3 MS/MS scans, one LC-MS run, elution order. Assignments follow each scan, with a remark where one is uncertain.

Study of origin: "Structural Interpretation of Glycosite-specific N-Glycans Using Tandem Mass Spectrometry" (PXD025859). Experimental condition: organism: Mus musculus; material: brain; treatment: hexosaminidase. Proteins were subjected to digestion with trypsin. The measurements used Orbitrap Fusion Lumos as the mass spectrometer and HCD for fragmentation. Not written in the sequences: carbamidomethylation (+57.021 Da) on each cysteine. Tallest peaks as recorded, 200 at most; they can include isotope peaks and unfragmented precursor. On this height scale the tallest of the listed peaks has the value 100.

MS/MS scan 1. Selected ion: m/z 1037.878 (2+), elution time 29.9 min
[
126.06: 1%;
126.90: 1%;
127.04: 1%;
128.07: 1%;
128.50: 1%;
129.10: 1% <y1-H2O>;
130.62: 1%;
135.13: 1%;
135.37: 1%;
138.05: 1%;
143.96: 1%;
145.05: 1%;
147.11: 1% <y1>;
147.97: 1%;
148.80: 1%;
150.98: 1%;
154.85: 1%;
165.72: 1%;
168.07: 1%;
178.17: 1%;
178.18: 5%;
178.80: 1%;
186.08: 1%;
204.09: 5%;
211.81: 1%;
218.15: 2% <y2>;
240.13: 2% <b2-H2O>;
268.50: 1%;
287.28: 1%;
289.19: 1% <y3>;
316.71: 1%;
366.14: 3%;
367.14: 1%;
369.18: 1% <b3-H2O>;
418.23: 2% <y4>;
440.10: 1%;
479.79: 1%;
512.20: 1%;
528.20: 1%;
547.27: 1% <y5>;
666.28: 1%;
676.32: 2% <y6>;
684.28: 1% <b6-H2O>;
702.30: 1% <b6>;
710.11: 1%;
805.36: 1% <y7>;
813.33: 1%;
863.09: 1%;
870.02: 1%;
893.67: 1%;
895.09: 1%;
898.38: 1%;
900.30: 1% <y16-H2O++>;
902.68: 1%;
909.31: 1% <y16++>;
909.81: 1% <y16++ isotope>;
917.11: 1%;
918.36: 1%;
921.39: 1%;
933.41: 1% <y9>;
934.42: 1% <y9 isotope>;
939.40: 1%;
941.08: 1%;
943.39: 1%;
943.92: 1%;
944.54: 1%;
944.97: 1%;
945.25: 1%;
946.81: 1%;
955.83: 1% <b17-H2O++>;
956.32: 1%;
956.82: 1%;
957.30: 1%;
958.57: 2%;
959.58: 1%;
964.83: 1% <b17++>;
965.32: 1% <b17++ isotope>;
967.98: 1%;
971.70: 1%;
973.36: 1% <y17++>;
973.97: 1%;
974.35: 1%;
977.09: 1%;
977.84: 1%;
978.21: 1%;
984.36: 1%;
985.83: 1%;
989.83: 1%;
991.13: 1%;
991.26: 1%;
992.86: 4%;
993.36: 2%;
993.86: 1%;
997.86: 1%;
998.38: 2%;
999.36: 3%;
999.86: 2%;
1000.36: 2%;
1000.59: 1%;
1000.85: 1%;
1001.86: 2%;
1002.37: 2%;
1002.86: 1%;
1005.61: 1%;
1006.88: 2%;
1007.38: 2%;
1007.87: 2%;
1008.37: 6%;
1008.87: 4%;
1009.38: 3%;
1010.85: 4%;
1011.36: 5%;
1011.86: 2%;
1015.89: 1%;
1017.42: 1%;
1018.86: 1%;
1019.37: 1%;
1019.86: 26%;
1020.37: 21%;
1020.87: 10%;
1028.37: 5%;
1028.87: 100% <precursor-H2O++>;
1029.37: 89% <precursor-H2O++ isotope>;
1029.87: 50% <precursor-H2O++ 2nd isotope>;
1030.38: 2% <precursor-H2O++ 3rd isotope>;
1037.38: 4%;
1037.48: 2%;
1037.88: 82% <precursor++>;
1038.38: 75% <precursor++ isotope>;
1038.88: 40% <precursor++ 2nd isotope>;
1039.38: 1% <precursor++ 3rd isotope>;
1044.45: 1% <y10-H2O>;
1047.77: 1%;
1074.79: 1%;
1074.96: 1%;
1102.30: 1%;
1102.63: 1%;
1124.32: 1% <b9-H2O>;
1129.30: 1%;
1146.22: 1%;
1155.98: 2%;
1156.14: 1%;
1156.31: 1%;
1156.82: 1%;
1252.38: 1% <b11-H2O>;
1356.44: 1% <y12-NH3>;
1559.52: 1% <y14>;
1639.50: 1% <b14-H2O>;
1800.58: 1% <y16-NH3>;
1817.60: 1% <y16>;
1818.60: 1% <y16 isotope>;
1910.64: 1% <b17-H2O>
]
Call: EKEEGEEEEGAEEEEAAK + an iron(III) ion in place of three protons (+52.911 Da) (site open)
Certainty: 40%
Observed mass: 2073.741 Da

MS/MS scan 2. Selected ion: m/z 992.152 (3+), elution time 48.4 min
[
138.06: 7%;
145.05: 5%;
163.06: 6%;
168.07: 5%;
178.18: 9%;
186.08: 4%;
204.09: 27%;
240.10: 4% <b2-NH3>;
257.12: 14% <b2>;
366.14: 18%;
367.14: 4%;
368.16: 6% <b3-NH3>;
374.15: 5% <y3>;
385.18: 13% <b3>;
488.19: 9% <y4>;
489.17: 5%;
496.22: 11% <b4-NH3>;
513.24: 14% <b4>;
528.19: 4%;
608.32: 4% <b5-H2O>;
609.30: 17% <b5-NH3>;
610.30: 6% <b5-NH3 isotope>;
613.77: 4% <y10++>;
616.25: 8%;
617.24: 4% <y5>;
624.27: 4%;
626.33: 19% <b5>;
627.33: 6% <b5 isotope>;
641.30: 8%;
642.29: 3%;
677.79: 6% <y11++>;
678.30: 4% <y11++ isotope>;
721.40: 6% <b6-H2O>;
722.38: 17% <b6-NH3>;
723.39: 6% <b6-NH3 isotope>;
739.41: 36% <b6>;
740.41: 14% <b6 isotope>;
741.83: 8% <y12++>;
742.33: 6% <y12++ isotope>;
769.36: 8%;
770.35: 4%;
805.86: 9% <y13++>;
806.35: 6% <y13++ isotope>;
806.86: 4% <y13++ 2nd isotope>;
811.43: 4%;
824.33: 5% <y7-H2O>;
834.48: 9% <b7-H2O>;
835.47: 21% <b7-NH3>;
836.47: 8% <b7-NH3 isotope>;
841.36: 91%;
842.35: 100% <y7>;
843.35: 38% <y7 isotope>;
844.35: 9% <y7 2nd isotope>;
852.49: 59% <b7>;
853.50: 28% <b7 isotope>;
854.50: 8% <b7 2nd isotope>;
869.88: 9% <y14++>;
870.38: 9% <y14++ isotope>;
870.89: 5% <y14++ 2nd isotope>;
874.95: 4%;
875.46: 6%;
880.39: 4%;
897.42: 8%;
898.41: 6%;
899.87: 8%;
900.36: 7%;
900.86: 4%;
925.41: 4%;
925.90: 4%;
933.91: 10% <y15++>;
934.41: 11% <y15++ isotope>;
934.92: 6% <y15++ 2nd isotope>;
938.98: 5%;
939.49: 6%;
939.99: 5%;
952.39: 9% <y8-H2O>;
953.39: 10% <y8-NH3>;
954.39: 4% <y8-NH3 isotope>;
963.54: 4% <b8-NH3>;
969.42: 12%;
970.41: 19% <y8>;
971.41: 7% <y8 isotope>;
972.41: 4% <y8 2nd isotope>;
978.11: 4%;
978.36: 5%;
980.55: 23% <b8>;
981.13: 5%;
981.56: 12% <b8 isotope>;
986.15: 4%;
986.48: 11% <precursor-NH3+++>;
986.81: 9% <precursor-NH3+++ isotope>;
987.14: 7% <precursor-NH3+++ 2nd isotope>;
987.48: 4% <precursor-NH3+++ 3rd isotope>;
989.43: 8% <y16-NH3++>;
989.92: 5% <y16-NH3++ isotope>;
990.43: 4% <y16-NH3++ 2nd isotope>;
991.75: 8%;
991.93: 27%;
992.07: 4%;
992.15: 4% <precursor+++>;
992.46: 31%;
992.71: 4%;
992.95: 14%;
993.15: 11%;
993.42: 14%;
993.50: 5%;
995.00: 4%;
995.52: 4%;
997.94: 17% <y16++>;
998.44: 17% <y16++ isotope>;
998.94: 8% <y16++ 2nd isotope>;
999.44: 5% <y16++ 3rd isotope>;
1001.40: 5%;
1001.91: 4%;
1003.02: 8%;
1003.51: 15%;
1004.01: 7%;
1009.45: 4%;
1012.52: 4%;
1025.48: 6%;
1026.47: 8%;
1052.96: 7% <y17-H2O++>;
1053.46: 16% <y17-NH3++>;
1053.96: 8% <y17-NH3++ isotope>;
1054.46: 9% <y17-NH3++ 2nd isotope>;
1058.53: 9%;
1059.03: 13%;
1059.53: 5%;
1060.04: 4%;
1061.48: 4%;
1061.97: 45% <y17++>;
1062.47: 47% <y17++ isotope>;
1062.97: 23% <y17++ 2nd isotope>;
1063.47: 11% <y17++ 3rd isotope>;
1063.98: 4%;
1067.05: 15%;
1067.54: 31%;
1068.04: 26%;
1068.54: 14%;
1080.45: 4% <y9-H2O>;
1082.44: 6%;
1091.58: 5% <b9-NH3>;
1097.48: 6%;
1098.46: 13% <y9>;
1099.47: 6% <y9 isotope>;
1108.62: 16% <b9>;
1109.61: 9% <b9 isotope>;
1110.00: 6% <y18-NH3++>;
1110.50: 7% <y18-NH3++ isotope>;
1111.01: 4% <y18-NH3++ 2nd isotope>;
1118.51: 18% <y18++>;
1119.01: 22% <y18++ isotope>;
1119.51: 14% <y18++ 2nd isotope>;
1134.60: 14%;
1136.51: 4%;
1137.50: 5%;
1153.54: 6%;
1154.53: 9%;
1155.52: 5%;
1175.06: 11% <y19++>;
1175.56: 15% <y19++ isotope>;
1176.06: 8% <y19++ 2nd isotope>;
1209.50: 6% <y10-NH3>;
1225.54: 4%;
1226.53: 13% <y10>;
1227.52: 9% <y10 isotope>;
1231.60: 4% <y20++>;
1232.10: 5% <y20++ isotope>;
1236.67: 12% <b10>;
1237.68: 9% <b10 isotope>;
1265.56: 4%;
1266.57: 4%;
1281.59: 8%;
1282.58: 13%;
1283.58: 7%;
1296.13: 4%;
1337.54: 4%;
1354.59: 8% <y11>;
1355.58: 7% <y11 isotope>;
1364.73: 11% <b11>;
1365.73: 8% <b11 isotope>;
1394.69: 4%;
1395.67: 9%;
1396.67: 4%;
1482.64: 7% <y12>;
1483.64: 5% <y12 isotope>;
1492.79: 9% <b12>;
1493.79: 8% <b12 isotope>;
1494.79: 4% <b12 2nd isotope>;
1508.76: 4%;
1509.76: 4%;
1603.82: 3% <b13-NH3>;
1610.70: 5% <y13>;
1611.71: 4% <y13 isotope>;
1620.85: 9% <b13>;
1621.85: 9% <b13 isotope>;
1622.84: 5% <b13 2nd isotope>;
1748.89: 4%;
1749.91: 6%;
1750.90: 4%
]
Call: QQQQLLIQQQQQQQQQQPQQ(+0.98)NHMS
Certainty: 30%
Alternatives: QQQQLLIQQQQQQQQQQPQ(+0.98)QNHMS (prob. 30%); QQQQLLIQQQQQQQQQQPQQN(+0.98)HMS (prob. 25%); QQQQLLIQQQQQQQQQQ(+0.98)PQQNHMS (prob. 5%)
These differ only in where the modification sits.
Observed mass: 2973.434 Da

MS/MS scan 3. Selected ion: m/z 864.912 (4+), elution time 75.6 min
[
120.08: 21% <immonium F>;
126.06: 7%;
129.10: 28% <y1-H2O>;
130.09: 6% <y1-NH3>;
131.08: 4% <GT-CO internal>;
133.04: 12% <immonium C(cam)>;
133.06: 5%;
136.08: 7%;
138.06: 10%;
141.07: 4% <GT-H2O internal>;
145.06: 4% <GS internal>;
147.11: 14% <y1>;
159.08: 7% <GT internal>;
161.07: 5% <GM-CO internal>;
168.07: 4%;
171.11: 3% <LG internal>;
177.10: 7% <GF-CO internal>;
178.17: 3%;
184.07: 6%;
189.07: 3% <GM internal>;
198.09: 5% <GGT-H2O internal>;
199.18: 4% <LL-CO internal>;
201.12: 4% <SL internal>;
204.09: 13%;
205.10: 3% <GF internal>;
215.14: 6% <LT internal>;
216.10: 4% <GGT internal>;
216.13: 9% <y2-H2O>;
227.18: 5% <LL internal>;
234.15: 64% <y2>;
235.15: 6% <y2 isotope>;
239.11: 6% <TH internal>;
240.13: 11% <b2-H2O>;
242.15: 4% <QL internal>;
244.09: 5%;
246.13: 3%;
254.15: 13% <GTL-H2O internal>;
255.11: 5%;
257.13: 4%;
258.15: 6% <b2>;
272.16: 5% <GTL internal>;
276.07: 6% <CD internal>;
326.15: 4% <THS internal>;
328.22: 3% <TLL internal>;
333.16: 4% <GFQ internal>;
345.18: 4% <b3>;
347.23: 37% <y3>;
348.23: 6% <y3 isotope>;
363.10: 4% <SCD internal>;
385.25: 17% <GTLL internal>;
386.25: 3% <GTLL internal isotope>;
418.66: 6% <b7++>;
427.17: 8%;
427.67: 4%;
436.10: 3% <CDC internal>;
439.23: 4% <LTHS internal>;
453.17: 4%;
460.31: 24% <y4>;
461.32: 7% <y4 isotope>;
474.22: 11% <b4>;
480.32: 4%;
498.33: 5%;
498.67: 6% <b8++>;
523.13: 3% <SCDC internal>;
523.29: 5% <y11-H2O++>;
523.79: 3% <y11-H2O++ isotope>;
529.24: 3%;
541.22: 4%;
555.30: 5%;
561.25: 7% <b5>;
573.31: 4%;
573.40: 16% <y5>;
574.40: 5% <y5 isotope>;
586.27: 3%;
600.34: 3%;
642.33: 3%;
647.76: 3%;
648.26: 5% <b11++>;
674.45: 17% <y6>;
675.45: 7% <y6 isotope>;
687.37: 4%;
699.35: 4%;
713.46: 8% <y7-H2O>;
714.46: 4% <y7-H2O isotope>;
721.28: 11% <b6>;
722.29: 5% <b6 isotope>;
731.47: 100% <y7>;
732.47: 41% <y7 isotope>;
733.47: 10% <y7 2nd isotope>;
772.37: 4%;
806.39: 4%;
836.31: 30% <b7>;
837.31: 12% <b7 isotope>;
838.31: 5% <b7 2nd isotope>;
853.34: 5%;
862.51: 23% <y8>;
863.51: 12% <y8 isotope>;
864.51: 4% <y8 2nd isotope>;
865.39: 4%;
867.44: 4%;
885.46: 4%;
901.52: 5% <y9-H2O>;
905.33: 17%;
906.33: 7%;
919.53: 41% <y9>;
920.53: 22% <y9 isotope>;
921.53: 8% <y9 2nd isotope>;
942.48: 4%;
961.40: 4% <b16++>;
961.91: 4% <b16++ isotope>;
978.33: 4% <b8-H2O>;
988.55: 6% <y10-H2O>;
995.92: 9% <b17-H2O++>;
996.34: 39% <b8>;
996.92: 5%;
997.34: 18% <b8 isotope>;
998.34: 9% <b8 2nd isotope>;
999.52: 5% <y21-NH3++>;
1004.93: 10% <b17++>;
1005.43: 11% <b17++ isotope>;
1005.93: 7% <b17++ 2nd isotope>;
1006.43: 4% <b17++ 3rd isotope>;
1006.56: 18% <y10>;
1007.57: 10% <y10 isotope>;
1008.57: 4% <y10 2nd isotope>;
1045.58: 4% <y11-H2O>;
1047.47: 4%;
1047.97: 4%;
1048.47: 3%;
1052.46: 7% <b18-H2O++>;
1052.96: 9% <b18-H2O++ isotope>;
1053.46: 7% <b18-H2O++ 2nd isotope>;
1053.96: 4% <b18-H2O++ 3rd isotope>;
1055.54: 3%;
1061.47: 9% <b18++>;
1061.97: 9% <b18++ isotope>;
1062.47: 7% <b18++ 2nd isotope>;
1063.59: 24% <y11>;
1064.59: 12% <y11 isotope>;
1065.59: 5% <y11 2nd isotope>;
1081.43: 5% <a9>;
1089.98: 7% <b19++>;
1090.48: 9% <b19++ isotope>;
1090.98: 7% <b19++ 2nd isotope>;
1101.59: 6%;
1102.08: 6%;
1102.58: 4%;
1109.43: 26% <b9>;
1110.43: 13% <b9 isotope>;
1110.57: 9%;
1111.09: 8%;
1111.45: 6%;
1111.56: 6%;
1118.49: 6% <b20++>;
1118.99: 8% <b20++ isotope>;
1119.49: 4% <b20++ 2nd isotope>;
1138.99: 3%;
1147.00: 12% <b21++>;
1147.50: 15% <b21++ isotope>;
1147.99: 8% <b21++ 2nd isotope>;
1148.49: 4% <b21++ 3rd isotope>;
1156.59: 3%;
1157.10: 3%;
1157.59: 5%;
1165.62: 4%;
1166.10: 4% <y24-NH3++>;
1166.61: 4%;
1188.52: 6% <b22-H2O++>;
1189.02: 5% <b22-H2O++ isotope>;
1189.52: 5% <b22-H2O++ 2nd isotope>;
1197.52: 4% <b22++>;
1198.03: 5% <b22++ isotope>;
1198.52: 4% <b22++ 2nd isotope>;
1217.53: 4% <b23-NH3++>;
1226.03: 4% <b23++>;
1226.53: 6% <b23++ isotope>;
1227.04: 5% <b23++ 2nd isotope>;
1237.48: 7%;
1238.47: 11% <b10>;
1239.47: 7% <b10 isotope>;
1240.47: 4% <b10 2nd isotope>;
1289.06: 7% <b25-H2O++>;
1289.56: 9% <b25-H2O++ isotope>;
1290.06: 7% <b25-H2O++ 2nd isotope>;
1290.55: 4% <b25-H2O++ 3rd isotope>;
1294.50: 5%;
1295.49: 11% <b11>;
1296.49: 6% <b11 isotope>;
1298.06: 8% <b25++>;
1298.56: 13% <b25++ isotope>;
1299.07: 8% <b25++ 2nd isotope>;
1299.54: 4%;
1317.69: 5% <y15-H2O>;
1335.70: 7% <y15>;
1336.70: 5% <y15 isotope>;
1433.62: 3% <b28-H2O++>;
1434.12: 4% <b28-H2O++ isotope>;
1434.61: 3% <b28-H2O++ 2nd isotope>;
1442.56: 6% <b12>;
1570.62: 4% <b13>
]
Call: KESESCDCLQ(+0.98)GFQLTHSLGGGTGSGMGTLLISK
Certainty: 65%
Alternatives: KESESCDCLQGFQ(+0.98)LTHSLGGGTGSGMGTLLISK (prob. 20%)
These differ only in where the modification sits.
Observed mass: 3455.619 Da